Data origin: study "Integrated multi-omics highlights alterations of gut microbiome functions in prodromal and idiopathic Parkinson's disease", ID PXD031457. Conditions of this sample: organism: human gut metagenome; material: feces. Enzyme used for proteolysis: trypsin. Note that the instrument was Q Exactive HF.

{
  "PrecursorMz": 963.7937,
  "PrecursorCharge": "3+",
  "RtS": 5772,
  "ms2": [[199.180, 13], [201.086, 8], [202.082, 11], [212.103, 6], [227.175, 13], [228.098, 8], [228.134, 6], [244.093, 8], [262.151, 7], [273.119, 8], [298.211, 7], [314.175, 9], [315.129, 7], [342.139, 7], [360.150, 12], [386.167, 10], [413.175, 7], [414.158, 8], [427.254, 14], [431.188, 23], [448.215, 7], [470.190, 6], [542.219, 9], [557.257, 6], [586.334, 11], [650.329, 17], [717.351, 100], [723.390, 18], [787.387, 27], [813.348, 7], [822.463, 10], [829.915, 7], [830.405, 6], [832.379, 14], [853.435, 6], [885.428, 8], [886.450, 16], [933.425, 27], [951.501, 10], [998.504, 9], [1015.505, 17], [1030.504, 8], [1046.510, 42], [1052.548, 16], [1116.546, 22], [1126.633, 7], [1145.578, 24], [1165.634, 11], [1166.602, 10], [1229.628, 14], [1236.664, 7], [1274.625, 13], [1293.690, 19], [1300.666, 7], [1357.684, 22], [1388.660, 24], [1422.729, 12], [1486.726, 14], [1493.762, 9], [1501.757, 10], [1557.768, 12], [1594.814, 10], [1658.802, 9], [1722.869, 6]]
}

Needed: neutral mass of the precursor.
Result 2888.359 Da; calc: (m/z − 1.00728) × 3.

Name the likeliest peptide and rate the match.
#1 ASSNAQDGVSSVQTAEGALTEVHSM[+15.9949]LQR - 0.99

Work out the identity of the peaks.
y5 = 650.329 | y6 = 787.387 | y7 = 886.450 | y8 = 1015.505 | y9 = 1116.546 | y10 = 1229.628 | y11 = 1300.666 | y12 = 1357.684 | y13 = 1486.726 | y14 = 1557.768 | y15 = 1658.802 | y15^2 = 829.915 | y19^2 = 1030.504 | b4 = 360.150 | b5 = 431.188 | y5-CH4SO = 586.334 | y6-CH4SO = 723.390 | y7-CH4SO = 822.463 | y8-CH4SO = 951.501 | y9-CH4SO = 1052.548 | y10-CH4SO = 1165.634 | y11-CH4SO = 1236.664 | y12-CH4SO = 1293.690 | y13-CH4SO = 1422.729 | y14-CH4SO = 1493.762 | y15-CH4SO = 1594.814 | y16-CH4SO = 1722.869 | y16-NH3^2 = 885.428 | y19-CH4SO^2 = 998.504 | b3-H2O = 228.098 | b4-H2O = 342.139 | b5-H2O = 413.175 | b5-NH3 = 414.158 | b6-NH3 = 542.219 | b9-NH3 = 813.348 | internal-SNA = 273.119 | internal-AQD = 315.129
Looks chimeric with: LIAELNEVLTDPATGESR [z=2] - b2 = 227.175 | y2 = 262.151 | b3 = 298.211 | b4 = 427.254 | y4 = 448.215 | y7 = 717.351 | y8 = 832.379 | y9 = 933.425 | y10 = 1046.510 | y11 = 1145.578 | y12 = 1274.625 | y13 = 1388.660 | y14 = 1501.757